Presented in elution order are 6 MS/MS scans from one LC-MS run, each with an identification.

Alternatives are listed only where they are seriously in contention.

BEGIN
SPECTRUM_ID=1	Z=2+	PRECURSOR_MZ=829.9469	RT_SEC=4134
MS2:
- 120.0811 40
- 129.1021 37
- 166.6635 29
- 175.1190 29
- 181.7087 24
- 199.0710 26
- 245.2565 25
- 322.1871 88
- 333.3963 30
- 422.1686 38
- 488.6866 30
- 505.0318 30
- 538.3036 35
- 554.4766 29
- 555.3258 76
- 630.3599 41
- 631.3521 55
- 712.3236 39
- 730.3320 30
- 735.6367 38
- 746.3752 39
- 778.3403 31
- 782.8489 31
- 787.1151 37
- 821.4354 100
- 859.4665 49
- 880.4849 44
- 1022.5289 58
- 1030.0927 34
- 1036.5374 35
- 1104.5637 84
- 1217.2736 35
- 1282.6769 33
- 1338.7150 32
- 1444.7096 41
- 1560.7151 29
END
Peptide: RVVAEPVELSQEFR
Chance of being right: 0.90
Precursor error: +0.3 ppm
Precursor neutral mass: 1657.879 Da
Assigned peaks: y1 (175.1190); y2 (322.1871); y9 (1104.5637); b5 (555.3258); b8 (880.4849); b5-NH3 (538.3036); prec-NH3²⁺ (821.4354); immonium F (120.0811)
Probably mixed in: QSGTTYYIDTNQLR (2+), giving y5 (631.3521); y6 (746.3752); y7 (859.4665); y8 (1022.5289); y12 (1444.7096)

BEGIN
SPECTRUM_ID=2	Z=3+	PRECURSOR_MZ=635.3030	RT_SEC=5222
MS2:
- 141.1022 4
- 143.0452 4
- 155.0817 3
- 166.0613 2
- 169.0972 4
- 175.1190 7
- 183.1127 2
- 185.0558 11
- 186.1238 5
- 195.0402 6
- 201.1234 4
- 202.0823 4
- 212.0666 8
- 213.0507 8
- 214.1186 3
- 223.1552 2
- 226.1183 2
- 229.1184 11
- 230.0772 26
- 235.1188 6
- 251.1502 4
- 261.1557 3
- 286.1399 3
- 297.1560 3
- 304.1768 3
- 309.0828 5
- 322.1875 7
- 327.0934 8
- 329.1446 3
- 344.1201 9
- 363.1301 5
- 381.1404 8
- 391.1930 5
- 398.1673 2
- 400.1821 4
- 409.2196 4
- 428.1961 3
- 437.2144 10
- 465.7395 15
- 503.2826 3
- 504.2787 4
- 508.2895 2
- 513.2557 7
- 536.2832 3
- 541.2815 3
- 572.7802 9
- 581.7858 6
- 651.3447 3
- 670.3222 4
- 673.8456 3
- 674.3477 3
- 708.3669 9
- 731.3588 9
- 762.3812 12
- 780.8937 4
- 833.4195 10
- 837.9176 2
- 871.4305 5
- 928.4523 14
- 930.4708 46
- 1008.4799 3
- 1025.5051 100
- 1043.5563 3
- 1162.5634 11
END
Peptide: DNNVDAIHPGYGFLSER
Chance of being right: 0.99
Precursor error: +0.6 ppm
Precursor neutral mass: 1902.887 Da
Assigned peaks: y1 (175.1190); y3 (391.1930); y4 (504.2787); y5 (651.3447); y6 (708.3669); y7 (871.4305); y8 (928.4523); y9 (1025.5051); y9²⁺ (513.2557); y10 (1162.5634); y10²⁺ (581.7858); y12²⁺ (673.8456); y13²⁺ (731.3588); y14²⁺ (780.8937); y15²⁺ (837.9176); b2 (230.0772); b3 (344.1201); y9-NH3 (1008.4799); y10-H2O²⁺ (572.7802); b2-H2O (212.0666); b2-NH3 (213.0507); b3-NH3 (327.0934); a2 (202.0823); internal-PG (155.0817); internal-LS-H2O (183.1127); internal-NV-CO (186.1238); internal-LS (201.1234); internal-NV (214.1186); internal-IH-CO (223.1552); internal-HP (235.1188); internal-IH (251.1502); internal-VDA (286.1399); internal-AIH (322.1875); internal-NVD (329.1446); internal-NVDA (400.1821); internal-DAIH (437.2144); y12²⁺+i (674.3477)

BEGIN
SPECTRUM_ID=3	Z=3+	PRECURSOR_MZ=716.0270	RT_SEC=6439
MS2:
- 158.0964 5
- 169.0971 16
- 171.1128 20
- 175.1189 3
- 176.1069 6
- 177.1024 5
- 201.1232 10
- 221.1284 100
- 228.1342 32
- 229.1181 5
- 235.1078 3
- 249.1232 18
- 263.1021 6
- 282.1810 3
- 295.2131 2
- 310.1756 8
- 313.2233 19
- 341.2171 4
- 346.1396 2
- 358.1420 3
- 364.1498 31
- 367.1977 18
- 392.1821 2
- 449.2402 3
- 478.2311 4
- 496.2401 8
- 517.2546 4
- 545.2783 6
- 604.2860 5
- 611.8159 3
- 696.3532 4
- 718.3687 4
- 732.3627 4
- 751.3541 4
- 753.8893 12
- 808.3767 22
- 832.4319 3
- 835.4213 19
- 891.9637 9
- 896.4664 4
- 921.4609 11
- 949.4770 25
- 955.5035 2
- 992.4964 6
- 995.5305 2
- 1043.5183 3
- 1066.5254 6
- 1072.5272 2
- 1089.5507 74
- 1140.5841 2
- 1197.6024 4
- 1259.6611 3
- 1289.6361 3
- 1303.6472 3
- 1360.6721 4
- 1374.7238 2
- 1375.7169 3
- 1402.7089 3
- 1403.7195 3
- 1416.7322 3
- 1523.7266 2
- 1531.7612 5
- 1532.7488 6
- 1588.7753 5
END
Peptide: TFDLYANVRPC(+57.02)ISIEGYK
Chance of being right: 0.99
Precursor error: +1.3 ppm
Precursor neutral mass: 2145.059 Da
Assigned peaks: y2 (310.1756); y3 (367.1977); y4 (496.2401); y6 (696.3532); y9 (1066.5254); y10²⁺ (611.8159); y12²⁺ (718.3687); y13²⁺ (753.8893); y14²⁺ (835.4213); y15²⁺ (891.9637); y16²⁺ (949.4770); b2 (249.1232); b3 (364.1498); y4-H2O (478.2311); b3-H2O (346.1396); a2 (221.1284); internal-IS (201.1232); internal-DL (229.1181); internal-YA (235.1078); internal-FD (263.1021); internal-DLY (392.1821)
Probably mixed in: AVGIPAIGFSPMNR (2+), giving b2 (171.1128); y1 (175.1189); b3 (228.1342); b4 (341.2171); y4 (517.2546); y5 (604.2860); y6 (751.3541); y7 (808.3767); y8 (921.4609); y9 (992.4964); y10 (1089.5507); y12 (1259.6611)

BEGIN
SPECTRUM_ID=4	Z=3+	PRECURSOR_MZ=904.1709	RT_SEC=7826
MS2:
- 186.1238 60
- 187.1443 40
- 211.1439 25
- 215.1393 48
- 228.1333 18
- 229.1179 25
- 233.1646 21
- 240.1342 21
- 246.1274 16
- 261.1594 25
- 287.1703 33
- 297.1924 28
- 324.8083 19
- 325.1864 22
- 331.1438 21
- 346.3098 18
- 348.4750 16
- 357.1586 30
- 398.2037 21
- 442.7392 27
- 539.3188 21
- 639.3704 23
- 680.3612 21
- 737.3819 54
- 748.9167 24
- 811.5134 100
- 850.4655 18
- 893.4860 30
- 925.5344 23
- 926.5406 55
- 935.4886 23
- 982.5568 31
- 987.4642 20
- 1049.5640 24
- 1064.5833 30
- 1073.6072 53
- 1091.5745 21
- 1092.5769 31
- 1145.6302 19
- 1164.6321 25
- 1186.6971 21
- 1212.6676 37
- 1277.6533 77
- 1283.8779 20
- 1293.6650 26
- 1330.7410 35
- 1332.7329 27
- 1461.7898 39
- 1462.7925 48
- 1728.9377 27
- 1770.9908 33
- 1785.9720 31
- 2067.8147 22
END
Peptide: TGKPLSVELGPGIMGSIFDGIQRPLK
Chance of being right: 0.90
Precursor error: +0.8 ppm
Precursor neutral mass: 2709.491 Da
Assigned peaks: y7 (811.5134); y8 (926.5406); y9 (1073.6072); y10 (1186.6971); y12 (1330.7410); y13 (1461.7898); y16 (1728.9377); y17 (1785.9720); y17²⁺ (893.4860); y23²⁺ (1212.6676); b3 (287.1703); b9 (925.5344); b10 (982.5568); internal-LGPG (325.1864); internal-PLSVEL (639.3704); y13+i (1462.7925)

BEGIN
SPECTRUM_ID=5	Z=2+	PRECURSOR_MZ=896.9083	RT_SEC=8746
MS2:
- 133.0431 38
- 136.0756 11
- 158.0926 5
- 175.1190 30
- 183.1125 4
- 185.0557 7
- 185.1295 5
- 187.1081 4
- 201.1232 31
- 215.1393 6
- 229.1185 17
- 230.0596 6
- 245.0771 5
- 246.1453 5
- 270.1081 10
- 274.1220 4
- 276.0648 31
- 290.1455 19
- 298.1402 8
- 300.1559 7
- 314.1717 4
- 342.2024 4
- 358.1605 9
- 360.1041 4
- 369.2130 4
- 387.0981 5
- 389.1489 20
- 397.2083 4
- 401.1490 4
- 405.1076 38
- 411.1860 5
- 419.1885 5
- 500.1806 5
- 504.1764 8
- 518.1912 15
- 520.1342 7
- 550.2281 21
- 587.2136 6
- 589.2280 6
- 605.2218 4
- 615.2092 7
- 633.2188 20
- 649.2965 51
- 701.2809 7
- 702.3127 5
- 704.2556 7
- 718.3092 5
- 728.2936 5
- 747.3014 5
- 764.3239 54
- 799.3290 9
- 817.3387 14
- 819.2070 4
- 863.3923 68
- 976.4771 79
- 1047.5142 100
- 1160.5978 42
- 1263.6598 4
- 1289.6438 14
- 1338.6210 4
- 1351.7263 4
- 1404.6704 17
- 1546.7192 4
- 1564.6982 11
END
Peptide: DLC(+57.02)DELALVDVMEDR
Chance of being right: 0.99
Precursor error: +0.1 ppm
Precursor neutral mass: 1791.802 Da
Assigned peaks: y1 (175.1190); y2 (290.1455); y3 (419.1885); y4 (550.2281); y5 (649.2965); y6 (764.3239); y7 (863.3923); y8 (976.4771); y9 (1047.5142); y10 (1160.5978); y11 (1289.6438); y12 (1404.6704); y13 (1564.6982); b2 (229.1185); b3 (389.1489); b4 (504.1764); b5 (633.2188); b7 (817.3387); y1-NH3 (158.0926); y6-NH3 (747.3014); b5-H2O (615.2092); b6-H2O (728.2936); b7-H2O (799.3290); a2 (201.1232); a5 (605.2218); internal-LA (185.1295); internal-DE (245.0771); internal-LC(+57.02) (274.1220); internal-C(+57.02)D (276.0648); internal-ELA (314.1717); internal-DEL (358.1605); internal-C(+57.02)DE-H2O (387.0981); internal-C(+57.02)DE (405.1076); internal-LC(+57.02)DE (518.1912); immonium C(cam) (133.0431)

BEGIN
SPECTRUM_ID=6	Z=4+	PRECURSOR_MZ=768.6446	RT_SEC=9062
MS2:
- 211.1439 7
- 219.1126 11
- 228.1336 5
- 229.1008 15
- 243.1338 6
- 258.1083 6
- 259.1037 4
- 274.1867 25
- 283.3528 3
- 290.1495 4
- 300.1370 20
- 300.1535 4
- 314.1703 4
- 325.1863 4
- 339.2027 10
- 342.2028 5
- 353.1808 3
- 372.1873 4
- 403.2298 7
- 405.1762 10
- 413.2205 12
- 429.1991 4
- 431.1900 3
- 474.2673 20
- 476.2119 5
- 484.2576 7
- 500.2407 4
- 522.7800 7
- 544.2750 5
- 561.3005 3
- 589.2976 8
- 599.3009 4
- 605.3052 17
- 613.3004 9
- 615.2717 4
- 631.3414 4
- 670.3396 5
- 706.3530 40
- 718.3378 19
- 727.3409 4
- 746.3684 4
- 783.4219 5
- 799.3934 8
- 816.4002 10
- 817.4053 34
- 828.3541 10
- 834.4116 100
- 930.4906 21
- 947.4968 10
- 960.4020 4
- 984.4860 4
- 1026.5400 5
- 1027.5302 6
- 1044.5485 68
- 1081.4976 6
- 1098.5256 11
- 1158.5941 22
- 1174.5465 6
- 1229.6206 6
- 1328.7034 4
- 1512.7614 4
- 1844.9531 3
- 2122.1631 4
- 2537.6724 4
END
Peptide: AFADALEVIPMALAENSGLNPIQTMAEVR
Chance of being right: 0.99
Precursor error: +0.8 ppm
Precursor neutral mass: 3070.549 Da
Assigned peaks: y2 (274.1867); y3 (403.2298); y4 (474.2673); y5 (605.3052); y6 (706.3530); y7 (834.4116); y8 (947.4968); y9 (1044.5485); y9²⁺ (522.7800); y12 (1328.7034); b2 (219.1126); b3 (290.1495); b4 (405.1762); b5 (476.2119); b6 (589.2976); b7 (718.3378); b8 (817.4053); b9 (930.4906); b11 (1158.5941); b12 (1229.6206); y7-H2O (816.4002); y9-H2O (1026.5400); b8-H2O (799.3934); a6 (561.3005); internal-IP (211.1439); internal-LN (228.1336); internal-PM (229.1008); internal-LE (243.1338); internal-ADA (258.1083); internal-NSG (259.1037); internal-PMA (300.1370); internal-DAL (300.1535); internal-ALE (314.1703); internal-LNP (325.1863); internal-PIQ (339.2027); internal-LEV (342.2028); internal-NSGL (372.1873); internal-IPMA (413.2205); internal-DALE (429.1991); internal-PMALA (484.2576); internal-PMALAE (613.3004)

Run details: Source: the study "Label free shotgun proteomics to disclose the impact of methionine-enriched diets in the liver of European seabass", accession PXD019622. Material from Dicentrarchus labrax was analysed. Sample conditions: material: liver; time: 85 days of feeding. Protein cleavage by trypsin. MS/MS acquired on Q Exactive.